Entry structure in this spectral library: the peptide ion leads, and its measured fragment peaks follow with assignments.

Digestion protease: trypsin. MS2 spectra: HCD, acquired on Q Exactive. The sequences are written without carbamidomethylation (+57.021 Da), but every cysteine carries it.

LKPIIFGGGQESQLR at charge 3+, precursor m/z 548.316
Mz 115.050 Int 4.6 internal GG
Mz 120.081 Int 45.6 imm. F
Mz 129.102 Int 100.0
Mz 136.076 Int 7.0
Mz 175.119 Int 24.1 y1+
Mz 183.149 Int 37.5 internal PI-CO
Mz 186.087 Int 9.0 internal GQ
Mz 201.123 Int 7.1
Mz 211.144 Int 50.0 internal PI
Mz 229.118 Int 7.4
Mz 233.165 Int 7.6 internal IF-CO
Mz 242.186 Int 19.0 b2+
Mz 261.160 Int 4.1 internal IF
Mz 270.181 Int 4.4
Mz 288.203 Int 14.1 y2+
Mz 324.228 Int 24.3 internal PII
Mz 367.234 Int 8.2
Mz 371.695 Int 9.1 y6-H2O++
Mz 416.261 Int 9.2 y3+
Mz 452.323 Int 6.5 b4+
Mz 471.297 Int 5.3 internal PIIF
Mz 480.318 Int 8.4
Mz 503.294 Int 51.9 y4+
Mz 614.326 Int 7.4 y5-H2O+
Mz 632.336 Int 53.8 y5+
Mz 659.387 Int 5.3
Mz 743.368 Int 6.9 y6-NH3+
Mz 760.395 Int 8.9 y6+
Mz 800.389 Int 4.3 y7-NH3+
Mz 804.457 Int 15.7
Mz 817.415 Int 7.5 y7+
Mz 874.437 Int 13.0 y8+
Mz 903.525 Int 12.0
Mz 914.435 Int 9.2 y9-NH3+
Mz 931.459 Int 36.6 y9+
Mz 1016.608 Int 4.7
Mz 1061.502 Int 4.5 y10-NH3+
Mz 1078.528 Int 20.8 y10+
Mz 1145.654 Int 5.4
Mz 1191.612 Int 12.2 y11+
Certainty: 98%

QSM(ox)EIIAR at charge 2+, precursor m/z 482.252
Mz 70.066 Int 19.1
Mz 72.081 Int 88.1
Mz 84.045 Int 48.4 imm. E-H2O
Mz 84.081 Int 30.6
Mz 86.097 Int 62.1 imm. L/I
Mz 89.071 Int 23.1
Mz 101.071 Int 59.1 a1+
Mz 129.102 Int 82.6
Mz 136.076 Int 19.2
Mz 143.118 Int 71.9
Mz 147.113 Int 18.8
Mz 159.076 Int 18.7
Mz 170.092 Int 22.0
Mz 171.113 Int 24.3
Mz 175.119 Int 64.1 y1+
Mz 198.087 Int 27.4 b2-H2O+
Mz 201.123 Int 13.8
Mz 204.134 Int 20.6
Mz 244.166 Int 13.7
Mz 246.156 Int 61.0 y2+
Mz 264.098 Int 14.2
Mz 276.170 Int 18.0
Mz 277.085 Int 13.7 internal M(ox)E
Mz 328.096 Int 41.7
Mz 333.177 Int 14.8
Mz 342.706 Int 18.4
Mz 346.107 Int 29.9 b3-NH3+
Mz 359.240 Int 100.0 y3+
Mz 375.239 Int 14.9
Mz 388.700 Int 14.5
Mz 432.244 Int 15.3
Mz 441.246 Int 92.9
Mz 472.324 Int 53.1 y4+
Mz 473.245 Int 91.0 p-H2O++
Mz 475.149 Int 31.5 b4-NH3+
Mz 583.357 Int 18.6 y5-H2O+
Mz 591.280 Int 23.6
Mz 601.367 Int 49.3 y5+
Mz 666.344 Int 15.9
Mz 684.403 Int 26.5 y6-CH4SO+
Certainty: 99%

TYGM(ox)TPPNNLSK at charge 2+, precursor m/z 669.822
Mz 101.071 Int 6.1
Mz 124.039 Int 7.4
Mz 129.102 Int 15.4 y1-H2O+
Mz 130.086 Int 6.4 y1-NH3+
Mz 136.076 Int 16.7 imm. Y
Mz 143.118 Int 3.7
Mz 147.113 Int 10.2 y1+
Mz 171.113 Int 5.7
Mz 188.037 Int 6.0
Mz 192.102 Int 4.6
Mz 193.097 Int 4.8
Mz 201.123 Int 5.9 internal LS
Mz 205.064 Int 18.8 internal GM(ox)
Mz 234.145 Int 12.7 y2+
Mz 237.123 Int 100.0 a2+
Mz 242.113 Int 3.7
Mz 243.108 Int 3.1
Mz 249.090 Int 3.6 internal M(ox)T
Mz 265.118 Int 17.4 b2+
Mz 288.101 Int 7.2 internal GM(ox)T-H2O
Mz 304.129 Int 4.7 b3-H2O+
Mz 306.112 Int 10.5 internal GM(ox)T
Mz 322.140 Int 21.2 b3+
Mz 385.214 Int 5.7 y7++
Mz 423.198 Int 3.9 internal PPNN
Mz 426.732 Int 7.7 y8-H2O++
Mz 461.272 Int 3.7 y4+
Mz 469.175 Int 5.9 b4+
Mz 536.282 Int 6.4 internal PPNNL
Mz 552.211 Int 3.1 b5-H2O+
Mz 623.315 Int 3.1 internal PPNNLS
Mz 641.325 Int 4.7
Mz 672.367 Int 13.7 y6+
Mz 751.408 Int 4.5 y7-H2O+
Mz 752.393 Int 4.8 y7-NH3+
Mz 769.419 Int 73.9 y7+
Mz 852.455 Int 3.5 y8-H2O+
Mz 870.467 Int 16.6 y8+
Mz 1010.526 Int 10.9 y10-CH4SO+
Mz 1074.524 Int 15.7 y10+
Certainty: 99%